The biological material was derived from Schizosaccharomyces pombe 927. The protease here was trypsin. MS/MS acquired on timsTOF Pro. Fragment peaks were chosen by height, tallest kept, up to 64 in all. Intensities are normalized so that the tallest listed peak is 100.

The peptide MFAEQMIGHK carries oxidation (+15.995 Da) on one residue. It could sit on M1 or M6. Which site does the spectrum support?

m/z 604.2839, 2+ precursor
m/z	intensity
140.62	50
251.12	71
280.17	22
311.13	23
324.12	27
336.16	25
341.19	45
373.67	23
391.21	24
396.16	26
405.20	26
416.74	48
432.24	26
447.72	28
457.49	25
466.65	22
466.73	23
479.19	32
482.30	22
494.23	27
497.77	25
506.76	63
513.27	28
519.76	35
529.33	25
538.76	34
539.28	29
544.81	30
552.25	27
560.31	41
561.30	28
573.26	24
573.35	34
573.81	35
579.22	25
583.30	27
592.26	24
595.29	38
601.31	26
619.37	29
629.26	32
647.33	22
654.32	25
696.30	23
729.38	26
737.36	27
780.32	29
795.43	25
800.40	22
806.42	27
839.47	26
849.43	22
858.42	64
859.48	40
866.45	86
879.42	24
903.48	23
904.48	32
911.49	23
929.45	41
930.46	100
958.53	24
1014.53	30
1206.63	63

The fragment evidence, y9++ at 538.76, y7+ at 858.42 and y8+ at 929.45, agrees with M6 but not with M1. Position of the modification: M6. Written out: MFAEQM[Oxidation]IGHK.

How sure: 0.99
Peaks accounted for:
- a2+, 251.12
- y3+, 341.19
- b4+, 479.19
- y9-CH4SO++, 506.76
- y9++, 538.76
- precursor-H2O++, 595.29
- y5+, 601.31
- y6+, 729.38
- y7+, 858.42
- y8+, 929.45